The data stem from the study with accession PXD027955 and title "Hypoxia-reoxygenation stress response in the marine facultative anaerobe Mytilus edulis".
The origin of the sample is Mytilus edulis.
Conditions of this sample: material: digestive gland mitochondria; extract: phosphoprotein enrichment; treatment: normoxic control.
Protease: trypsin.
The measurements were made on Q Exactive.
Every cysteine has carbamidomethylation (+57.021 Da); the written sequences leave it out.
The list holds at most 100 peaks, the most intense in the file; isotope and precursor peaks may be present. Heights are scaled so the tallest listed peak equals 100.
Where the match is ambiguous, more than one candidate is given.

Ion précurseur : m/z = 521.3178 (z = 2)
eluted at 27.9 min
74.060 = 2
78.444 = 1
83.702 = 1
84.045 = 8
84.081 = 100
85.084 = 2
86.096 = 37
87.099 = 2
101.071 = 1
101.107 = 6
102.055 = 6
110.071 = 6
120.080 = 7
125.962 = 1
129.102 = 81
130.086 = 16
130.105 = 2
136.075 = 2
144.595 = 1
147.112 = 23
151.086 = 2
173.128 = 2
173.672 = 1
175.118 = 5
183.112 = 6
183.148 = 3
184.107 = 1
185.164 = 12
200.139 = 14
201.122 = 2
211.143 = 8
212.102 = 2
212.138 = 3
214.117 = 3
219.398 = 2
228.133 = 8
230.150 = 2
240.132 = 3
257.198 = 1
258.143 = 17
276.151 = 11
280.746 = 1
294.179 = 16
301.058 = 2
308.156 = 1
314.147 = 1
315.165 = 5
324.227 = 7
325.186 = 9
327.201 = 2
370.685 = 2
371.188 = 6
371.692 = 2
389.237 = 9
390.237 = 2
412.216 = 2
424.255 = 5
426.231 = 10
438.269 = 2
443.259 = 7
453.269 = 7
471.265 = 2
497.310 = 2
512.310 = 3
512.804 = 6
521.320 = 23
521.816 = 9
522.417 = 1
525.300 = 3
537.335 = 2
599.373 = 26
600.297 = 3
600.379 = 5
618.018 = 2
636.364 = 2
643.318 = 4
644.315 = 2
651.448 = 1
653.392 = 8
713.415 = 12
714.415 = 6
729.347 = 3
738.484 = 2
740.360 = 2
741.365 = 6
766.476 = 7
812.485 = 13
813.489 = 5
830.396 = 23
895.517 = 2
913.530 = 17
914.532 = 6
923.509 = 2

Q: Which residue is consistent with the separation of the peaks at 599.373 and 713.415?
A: The match is asparagine (N): gap 114.042, residue mass 114.043.

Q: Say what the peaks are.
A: y1+ (147.11) | y2+ (276.15) | y3+ (389.24) | y5+ (599.37) | y6+ (713.42) | y7+ (812.49) | y8+ (913.53) | b2+ (230.15) | b4+ (443.26) | b6+ (653.39) | b6++ (327.20) | b7+ (766.48) | b8+ (895.52) | y1-H2O+ (129.10) | y1-NH3+ (130.09) | y2-H2O+ (258.14) | b2-H2O+ (212.14) | b4-NH3+ (426.23) | b6-NH3+ (636.36) | a1+ (101.11) | a7+ (738.48) | precursor-H2O++ (512.31) | precursor-NH3++ (512.80) | precursor++ (521.32) | internal TVN (315.17) | internal PLI (324.23) | internal NPL (325.19) | internal TVNP (412.22) | internal VNPL (424.26) | internal NPLI (438.27) | internal PLIE (453.27) | imm T (74.06) | imm E-H2O (84.05) | imm K-NH3 (84.08) | imm L/I (86.10) | imm E (102.06) | imm K-NH3 isotope (85.08) | imm L/I isotope (87.10) | y1-H2O+ isotope (130.11) | y3+ isotope (390.24) | y5+ isotope (600.38) | y6+ isotope (714.42) | y7+ isotope (813.49) | y8+ isotope (914.53)

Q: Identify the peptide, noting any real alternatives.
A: KTVNPLIEK
Est. probability: 0.99

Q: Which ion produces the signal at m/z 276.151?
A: m/z 276.151 is identified as y2+, representing the last 2 residues (EK), charge 1+.